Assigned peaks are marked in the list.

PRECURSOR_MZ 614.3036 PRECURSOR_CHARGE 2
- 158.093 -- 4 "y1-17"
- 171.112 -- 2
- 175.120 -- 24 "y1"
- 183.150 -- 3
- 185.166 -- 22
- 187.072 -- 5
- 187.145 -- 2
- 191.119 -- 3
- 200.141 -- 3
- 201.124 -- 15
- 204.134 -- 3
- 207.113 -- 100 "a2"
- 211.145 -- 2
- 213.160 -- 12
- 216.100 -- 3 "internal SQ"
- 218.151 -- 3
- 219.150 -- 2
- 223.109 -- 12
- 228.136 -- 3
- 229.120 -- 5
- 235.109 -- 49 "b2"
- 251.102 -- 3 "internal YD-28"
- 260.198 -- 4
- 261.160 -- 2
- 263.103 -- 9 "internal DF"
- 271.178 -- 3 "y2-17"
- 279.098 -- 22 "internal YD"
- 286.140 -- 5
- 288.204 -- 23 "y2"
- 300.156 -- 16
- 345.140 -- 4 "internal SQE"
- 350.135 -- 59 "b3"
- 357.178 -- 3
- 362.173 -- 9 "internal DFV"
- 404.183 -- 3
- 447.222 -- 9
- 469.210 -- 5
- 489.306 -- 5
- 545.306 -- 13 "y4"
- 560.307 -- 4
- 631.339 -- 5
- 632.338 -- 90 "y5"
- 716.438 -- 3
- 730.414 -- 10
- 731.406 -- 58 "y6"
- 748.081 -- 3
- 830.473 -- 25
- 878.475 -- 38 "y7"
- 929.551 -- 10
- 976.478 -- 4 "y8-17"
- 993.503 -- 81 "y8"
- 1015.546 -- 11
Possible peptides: {"AYDFVSQELR": "very strong"}
Modifications: none
Chemical formula: C55H82N14O18
Calculated mass: 1226.5932 Da
Precursor mass error: -0.4 ppm
Explained intensity: 73%
Bonds covered: 7 of 9
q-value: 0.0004
Precursor neutral mass: 1226.593 Da
Order taken from the database: A1-Y2, Q7-E8

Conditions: Experimental condition: organism: Thalassiosira pseudonana; strain: CCMP1335; material: whole cells; treatment: cobalt added (no zinc); time: log phase; medium: EDTA-buffered trace metal seawater medium. Digested with trypsin. Instrument of acquisition: Q Exactive.